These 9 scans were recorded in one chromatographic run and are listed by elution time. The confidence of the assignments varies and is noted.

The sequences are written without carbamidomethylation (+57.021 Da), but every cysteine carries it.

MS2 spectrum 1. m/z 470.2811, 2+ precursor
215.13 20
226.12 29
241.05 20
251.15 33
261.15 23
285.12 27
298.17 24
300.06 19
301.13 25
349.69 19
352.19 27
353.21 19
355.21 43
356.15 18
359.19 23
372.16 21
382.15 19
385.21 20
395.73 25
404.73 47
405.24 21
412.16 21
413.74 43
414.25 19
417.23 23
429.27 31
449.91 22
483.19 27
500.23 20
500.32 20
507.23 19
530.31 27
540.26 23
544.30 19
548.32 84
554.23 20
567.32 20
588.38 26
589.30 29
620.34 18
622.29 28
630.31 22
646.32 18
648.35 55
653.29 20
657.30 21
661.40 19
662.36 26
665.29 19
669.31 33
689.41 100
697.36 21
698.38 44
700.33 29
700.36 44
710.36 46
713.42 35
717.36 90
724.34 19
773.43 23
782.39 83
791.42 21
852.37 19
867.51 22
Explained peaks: y(2) +NK 261.15, y(5) +LTL 588.38, y(6) +T 689.41, y(7)++ +H 413.74, b(2) +LH 251.15, b(3) +T 352.19, y(7)-H2O++ 404.73, b(5)-H2O 548.32, b(6)-H2O 661.40
Proposed sequence: LHTLTLNK
Match confidence: 0.90

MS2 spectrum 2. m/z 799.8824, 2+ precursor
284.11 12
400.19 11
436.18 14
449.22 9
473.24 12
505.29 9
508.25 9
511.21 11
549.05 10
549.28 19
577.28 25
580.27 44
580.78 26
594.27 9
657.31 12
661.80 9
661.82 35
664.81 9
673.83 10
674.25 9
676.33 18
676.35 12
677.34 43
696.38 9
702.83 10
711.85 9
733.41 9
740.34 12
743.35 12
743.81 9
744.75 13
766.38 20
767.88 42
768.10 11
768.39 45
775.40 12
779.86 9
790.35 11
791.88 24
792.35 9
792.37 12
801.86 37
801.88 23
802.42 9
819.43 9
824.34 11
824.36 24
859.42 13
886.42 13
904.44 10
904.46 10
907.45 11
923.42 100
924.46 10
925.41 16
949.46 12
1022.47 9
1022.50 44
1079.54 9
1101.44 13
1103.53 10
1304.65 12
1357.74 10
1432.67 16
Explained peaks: y(6) 594.27, y(8) +ET 824.36, y(9) +V 923.42, y(10) +V 1022.50, y(11)++ +H 580.27, y(12)++ +Y 661.82, y(13)++ +Y 743.35, b(4) 577.28, b(5) +V 676.35, b(6) +V 775.40, b(7) +E 904.46, a(4) 549.28, precursor-CH4SO++ 767.88, precursor-CH4SO++ M+1 768.39
Proposed sequence: IYYHVVETGSM[Oxidation]GAR
Match confidence: 0.99

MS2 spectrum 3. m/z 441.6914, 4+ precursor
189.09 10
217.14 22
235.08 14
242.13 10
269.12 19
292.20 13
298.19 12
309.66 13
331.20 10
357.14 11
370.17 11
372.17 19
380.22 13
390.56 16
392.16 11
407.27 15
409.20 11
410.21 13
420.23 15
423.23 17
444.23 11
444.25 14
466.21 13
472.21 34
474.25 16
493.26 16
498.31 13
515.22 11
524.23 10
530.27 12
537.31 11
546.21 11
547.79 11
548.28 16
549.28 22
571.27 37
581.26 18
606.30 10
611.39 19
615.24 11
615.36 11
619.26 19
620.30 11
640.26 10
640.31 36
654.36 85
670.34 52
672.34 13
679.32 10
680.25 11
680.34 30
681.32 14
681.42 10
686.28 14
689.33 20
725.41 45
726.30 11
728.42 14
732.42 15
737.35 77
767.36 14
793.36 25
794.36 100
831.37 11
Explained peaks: y(3) +CHR 472.21, y(4) +V 571.27, y(5) +V 670.34, y(7)++ +TC 466.21, b(3) +AYH 372.17, b(6) +PGC 686.28
Proposed sequence: AYHPGCFTCVVCHR
Match confidence: 0.90

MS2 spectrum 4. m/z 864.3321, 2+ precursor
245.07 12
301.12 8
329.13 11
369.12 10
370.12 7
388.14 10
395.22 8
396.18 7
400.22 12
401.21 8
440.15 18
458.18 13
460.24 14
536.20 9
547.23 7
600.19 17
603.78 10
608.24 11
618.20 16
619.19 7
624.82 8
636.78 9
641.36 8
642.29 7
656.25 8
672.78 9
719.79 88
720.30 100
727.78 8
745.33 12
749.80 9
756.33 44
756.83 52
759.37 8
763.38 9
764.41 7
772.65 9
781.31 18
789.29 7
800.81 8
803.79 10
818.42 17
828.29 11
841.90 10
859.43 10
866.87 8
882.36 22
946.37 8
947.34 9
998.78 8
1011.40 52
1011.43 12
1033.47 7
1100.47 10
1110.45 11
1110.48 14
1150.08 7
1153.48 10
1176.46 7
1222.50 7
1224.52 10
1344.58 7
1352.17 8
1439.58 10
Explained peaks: y(6) 781.31, y(7) +T 882.36, y(8) +E 1011.40, y(9) +V 1110.48, y(12)++ +PAC 719.79, b(5) 618.20, y(4)-NH3 547.23, b(3)-H2O 369.12, b(5)-H2O 600.19, b(7)-H2O 828.29, internal CPA 329.13, y(12)++ M+1 720.30
Proposed sequence: ECPACVETGCAWCK
Match confidence: 0.90

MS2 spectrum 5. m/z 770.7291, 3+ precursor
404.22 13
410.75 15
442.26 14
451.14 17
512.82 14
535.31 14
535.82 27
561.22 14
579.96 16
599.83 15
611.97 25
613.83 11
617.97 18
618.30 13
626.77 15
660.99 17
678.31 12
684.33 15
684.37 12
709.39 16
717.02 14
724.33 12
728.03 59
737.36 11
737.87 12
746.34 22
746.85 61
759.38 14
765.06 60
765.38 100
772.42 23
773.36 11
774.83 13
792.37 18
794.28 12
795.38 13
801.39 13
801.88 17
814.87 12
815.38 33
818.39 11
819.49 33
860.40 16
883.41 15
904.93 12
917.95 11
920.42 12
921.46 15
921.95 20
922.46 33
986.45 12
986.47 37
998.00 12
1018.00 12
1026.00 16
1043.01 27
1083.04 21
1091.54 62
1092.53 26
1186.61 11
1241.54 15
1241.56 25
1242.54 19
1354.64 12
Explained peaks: y(6) 709.39, y(10) 1241.54, y(11) +L 1354.64, y(12)++ +H 746.34, y(13)++ +H 814.87, y(16)++ +MVI 986.47, y(17)++ +L 1043.01, y(18)++ +P 1091.54, y(18)+++ 728.03, b(7) 819.49, b(9)++ +HL 535.31, b(10)++ +E 599.83, b(12)++ +DC 737.36, b(13)++ +Q 801.39, b(17)++ 1026.00, y(4)-NH3 442.26, y(18)-NH3++ 1083.04, b(15)-NH3++ 917.95, precursor-NH3+++ 765.06, y(10) M+1 1242.54
Proposed sequence: KPLMVIHHLEDCQYSQALK
Match confidence: 0.99

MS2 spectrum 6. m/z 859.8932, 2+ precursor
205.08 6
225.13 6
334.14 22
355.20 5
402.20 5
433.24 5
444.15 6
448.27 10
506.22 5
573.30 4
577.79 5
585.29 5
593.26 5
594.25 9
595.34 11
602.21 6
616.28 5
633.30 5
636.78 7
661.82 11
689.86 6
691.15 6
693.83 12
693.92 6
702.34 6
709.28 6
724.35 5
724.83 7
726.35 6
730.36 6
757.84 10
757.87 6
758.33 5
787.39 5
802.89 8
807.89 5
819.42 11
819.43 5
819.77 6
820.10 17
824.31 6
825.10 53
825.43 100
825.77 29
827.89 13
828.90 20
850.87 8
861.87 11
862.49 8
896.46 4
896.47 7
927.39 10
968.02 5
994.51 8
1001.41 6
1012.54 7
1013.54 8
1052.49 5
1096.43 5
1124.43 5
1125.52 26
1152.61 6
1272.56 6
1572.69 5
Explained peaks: y(4) 448.27, y(5) +F 595.34, y(9) 1125.52, y(10) +M[Oxidation] 1272.56, y(10)++ 636.78, y(12)++ +EL 757.84, b(3) +GFE 334.14, b(5) +LM[Oxidation] 594.25, b(6) +D 709.28, b(7) +D 824.31, b(9) +YH 1124.43, b(13) 1572.69, a(9) 1096.43, precursor-CH4SO++ 827.89, precursor-H2O++ 850.87
Proposed sequence: GFELM[Oxidation]DDYHFTSIK
Match confidence: 0.99

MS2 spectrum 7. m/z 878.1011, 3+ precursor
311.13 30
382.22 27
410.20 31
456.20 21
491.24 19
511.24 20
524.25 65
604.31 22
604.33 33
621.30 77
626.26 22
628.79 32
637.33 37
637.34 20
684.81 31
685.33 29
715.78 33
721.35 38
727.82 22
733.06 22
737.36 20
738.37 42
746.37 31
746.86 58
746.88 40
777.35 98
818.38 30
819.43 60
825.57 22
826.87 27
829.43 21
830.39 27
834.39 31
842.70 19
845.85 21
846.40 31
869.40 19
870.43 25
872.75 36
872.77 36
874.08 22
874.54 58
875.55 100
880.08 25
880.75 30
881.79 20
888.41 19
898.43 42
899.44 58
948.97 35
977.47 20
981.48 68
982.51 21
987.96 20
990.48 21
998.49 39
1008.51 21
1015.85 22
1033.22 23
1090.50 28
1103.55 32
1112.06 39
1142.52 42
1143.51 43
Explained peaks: y(7) 818.38, y(12)++ 621.30, y(17)++ 898.43, y(19)++ +TV 998.49, y(21)++ +NL 1112.06, b(3) +[Gln->pyro-Glu]-QAQ 311.13, b(4) +V 410.20, b(5) +N 524.25, b(6) +L 637.33, b(7) +T 738.37, y(21)-NH3++ 1103.55, b(7)-NH3 721.35, b(8)-H2O 819.43, b(18)-NH3++ 899.44
Proposed sequence: [Gln->pyro-Glu]-QAQVNLTVVDKPDPPAGTPCASDIR
Match confidence: 0.90

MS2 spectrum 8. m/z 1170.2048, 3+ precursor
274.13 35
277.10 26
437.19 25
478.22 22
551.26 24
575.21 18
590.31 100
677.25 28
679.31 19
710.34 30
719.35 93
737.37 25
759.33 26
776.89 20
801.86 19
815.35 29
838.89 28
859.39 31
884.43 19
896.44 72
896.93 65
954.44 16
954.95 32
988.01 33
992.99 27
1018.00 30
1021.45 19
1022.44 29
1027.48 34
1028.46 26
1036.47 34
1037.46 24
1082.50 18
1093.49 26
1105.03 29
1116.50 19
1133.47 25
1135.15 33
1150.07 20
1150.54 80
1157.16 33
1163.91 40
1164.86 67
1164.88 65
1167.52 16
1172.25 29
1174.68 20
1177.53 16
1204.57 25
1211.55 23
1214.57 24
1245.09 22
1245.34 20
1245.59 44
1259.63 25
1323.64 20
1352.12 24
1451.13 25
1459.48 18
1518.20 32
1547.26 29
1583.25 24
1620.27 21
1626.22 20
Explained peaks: y(5) 590.31, y(6) +F 737.37, y(9) +DET 1082.50, y(11) +LQ 1323.64, y(12)++ +N 719.35, y(16)++ 896.44, y(18)++ +QD 1018.00, b(3) +SWY 437.19, b(5) +LE 679.31, b(8) +ENV 1021.45, b(14)++ 801.86, b(15)++ +D 859.39, b(19)++ 1036.47, b(20)++ +N 1093.49, y(12)-H2O++ 710.34, b(19)-H2O++ 1027.48, b(26)-H2O++ 1451.13
Proposed sequence: SWYLEENVATHGSQDPGSINLQDETFLESNK
Match confidence: 0.90

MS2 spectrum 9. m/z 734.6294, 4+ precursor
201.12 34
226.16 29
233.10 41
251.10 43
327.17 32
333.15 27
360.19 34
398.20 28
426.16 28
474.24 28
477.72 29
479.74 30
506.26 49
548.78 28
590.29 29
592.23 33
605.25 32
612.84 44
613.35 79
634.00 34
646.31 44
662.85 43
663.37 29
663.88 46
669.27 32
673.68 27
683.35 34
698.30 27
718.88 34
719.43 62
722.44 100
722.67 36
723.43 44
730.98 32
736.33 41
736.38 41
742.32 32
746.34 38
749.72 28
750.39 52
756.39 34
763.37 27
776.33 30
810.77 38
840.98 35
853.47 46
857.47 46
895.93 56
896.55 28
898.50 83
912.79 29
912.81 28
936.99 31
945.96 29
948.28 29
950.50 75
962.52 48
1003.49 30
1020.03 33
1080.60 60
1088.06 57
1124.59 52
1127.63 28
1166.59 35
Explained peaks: y(6) 722.44, y(7) +M 853.47, y(10) +GGL 1080.60, y(19)++ 1088.06, y(22)+++ +AIA 810.77, b(2) +SI 201.12
Proposed sequence: SIMSSAIAYLCGHLHTLGGLMPVLHTR
Match confidence: 0.60

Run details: Taxon: Homo sapiens. Experimental condition: material: esophagogastric junction tissue. Digestion protease: trypsin. Note that the instrument was autoflex.